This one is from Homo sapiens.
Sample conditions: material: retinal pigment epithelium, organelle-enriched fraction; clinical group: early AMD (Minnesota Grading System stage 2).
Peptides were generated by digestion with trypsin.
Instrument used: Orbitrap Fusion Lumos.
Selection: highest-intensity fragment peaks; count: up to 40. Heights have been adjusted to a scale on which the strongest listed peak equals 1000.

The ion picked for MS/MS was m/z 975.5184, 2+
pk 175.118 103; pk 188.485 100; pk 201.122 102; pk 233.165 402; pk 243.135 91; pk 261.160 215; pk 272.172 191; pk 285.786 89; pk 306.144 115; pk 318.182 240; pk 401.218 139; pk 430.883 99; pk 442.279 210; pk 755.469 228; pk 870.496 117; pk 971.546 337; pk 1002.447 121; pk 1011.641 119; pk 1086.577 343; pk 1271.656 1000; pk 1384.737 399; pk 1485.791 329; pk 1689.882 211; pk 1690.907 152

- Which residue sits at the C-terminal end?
  R = arginine.

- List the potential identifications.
  FIGFTLGQDTDTLVGLPR - 0.99

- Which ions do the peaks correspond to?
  {"175.118": "y1", "233.165": "a2", "261.160": "b2", "272.172": "y2", "306.144": "int(GFT)", "318.182": "b3", "442.279": "y4", "755.469": "y7", "870.496": "y8", "971.546": "y9", "1086.577": "y10", "1271.656": "y12", "1384.737": "y13", "1485.791": "y14", "1689.882": "y16"}